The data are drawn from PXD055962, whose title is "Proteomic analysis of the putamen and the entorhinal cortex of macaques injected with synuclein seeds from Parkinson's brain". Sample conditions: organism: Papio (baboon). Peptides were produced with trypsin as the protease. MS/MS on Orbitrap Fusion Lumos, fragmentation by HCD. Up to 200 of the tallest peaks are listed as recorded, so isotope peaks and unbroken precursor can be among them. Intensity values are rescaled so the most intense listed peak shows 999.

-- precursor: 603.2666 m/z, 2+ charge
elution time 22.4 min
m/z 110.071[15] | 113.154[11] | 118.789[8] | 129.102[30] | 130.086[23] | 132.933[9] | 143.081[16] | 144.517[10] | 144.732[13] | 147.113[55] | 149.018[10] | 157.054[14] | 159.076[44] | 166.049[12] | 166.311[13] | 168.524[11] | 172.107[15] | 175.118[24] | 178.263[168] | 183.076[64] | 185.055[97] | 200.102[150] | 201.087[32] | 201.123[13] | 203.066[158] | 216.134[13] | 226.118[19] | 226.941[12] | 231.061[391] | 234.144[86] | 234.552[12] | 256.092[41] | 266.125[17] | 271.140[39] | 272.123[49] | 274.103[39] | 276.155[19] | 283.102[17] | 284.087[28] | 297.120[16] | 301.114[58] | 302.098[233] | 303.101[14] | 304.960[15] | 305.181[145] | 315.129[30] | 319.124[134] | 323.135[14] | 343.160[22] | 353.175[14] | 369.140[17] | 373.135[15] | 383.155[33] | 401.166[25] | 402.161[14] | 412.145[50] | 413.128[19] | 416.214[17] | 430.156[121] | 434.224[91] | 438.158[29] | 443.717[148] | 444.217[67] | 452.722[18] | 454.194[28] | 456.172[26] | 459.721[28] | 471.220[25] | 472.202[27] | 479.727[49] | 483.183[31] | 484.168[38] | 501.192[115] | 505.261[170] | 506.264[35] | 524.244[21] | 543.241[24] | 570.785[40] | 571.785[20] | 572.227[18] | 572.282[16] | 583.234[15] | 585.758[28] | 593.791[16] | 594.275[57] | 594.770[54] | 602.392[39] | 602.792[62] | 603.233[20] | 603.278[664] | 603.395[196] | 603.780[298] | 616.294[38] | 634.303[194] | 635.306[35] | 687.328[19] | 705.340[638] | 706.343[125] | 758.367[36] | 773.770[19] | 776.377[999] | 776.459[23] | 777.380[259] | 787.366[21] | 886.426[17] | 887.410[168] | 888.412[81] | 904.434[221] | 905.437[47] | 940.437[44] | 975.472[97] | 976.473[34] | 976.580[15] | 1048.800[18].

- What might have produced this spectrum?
  DDAQAAEAEASK
Posterior probability: 99%

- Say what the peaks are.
  - 147.113: y1
- 234.144: y2
- 305.181: y3
- 434.224: y4
- 505.261: y5
- 634.303: y6
- 705.340: y7
- 353.175: y7++
- 776.377: y8
- 904.434: y9
- 452.722: y9++
- 975.472: y10
- 231.061: b2
- 302.098: b3
- 430.156: b4
- 501.192: b5
- 572.227: b6
- 129.102: y1-H2O
- 130.086: y1-NH3
- 216.134: y2-H2O
- 416.214: y4-H2O
- 616.294: y6-H2O
- 687.328: y7-H2O
- 758.367: y8-H2O
- 886.426: y9-H2O
- 887.410: y9-NH3
- 443.717: y9-H2O++
- 479.727: y10-NH3++
- 284.087: b3-H2O
- 412.145: b4-H2O
- 413.128: b4-NH3
- 483.183: b5-H2O
- 484.168: b5-NH3
- 203.066: a2
- 274.103: a3
- 402.161: a4
- 143.081: internal AA
- 159.076: internal AS
- 172.107: internal AQ-CO
- 183.076: internal AE-H2O
- 200.102: internal AQ
- 201.087: internal AE
- 271.140: internal AQA
- 272.123: internal AAE
- 315.129: internal DAQ
- 343.160: internal AAEA
- 401.166: internal AEAE
- 303.101: b3 iso1
- 444.217: y9-H2O++ iso1
- 506.264: y5 iso1
- 635.306: y6 iso1
- 706.343: y7 iso1
- 777.380: y8 iso1
- 888.412: y9-NH3 iso1
- 905.437: y9 iso1
- 976.473: y10 iso1

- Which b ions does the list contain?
  b2, b3, b4, b5 and b6.

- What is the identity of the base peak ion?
  Peak m/z 776.377 -> y8: the last 8 residues (AAEAEASK), charge 1+.

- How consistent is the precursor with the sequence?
  Since the calculated m/z is 603.2677, the error works out to -1.8 ppm.